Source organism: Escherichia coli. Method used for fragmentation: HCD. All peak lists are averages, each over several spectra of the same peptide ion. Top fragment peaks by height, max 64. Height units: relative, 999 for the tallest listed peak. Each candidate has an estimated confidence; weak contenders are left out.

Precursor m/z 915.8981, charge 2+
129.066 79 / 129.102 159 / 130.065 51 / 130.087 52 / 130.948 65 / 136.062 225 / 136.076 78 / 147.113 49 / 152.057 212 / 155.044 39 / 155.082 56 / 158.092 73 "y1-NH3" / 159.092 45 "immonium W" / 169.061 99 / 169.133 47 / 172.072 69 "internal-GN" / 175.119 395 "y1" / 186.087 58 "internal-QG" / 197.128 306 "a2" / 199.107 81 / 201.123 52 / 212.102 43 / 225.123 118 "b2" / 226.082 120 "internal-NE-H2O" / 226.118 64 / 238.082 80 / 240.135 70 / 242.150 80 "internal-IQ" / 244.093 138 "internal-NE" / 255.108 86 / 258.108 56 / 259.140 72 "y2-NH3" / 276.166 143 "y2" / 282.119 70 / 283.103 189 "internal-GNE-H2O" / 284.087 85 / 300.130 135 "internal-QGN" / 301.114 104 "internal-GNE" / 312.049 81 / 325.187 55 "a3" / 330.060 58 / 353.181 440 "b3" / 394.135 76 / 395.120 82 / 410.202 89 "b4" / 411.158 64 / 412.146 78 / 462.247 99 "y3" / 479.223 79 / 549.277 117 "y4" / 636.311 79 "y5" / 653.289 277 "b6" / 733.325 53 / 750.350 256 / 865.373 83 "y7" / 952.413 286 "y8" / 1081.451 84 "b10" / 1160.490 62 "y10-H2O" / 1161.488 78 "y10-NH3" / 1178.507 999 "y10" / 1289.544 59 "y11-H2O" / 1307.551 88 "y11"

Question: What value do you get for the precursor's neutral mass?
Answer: 1829.782 Da, where the mass equals 2 times (m/z − 1.00728).

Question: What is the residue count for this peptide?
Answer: The peptide is 16 residues long.

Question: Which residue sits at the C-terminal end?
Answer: Residue: arginine (R).

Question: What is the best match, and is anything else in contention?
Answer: Q[Gln->pyro-Glu]IQGNEPESDNSSWTR [99%]

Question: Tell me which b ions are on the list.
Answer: b2, b3, b4, b6 and b10.

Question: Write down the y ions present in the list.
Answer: y1, y2, y3, y4, y5, y7, y8, y10 and y11.